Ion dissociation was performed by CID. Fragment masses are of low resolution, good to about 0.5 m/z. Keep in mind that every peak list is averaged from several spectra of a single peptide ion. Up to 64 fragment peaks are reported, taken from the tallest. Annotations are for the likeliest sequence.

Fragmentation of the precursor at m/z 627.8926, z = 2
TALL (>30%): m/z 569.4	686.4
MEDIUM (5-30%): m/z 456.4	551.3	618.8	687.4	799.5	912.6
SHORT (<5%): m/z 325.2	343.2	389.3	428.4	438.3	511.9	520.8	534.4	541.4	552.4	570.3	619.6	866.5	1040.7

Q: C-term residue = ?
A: Arginine, i.e. R.

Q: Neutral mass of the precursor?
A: First m/z − 1.00728, then × 2: 1253.771 Da.

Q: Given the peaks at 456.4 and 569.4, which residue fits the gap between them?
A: The spacing of 113.0 matches leucine or isoleucine (L/I), whose residue mass is 113.1.

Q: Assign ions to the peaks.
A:
y3 389.3
y6 686.4
y7 799.5
y8 912.6
y9 2+ 520.8
b3 343.2
b4 456.4
b5 569.4
b8 866.5
y9-H2O 2+ 511.9
b3-H2O 325.2
b4-H2O 438.3
b5-H2O 551.3
a5 541.4
precursor-H2O 2+ 618.8
b5 isotope 570.3
y6 isotope 687.4

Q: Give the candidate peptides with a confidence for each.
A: ITQLIPSLTIR
Reliability: firm
Lower-ranked matches: none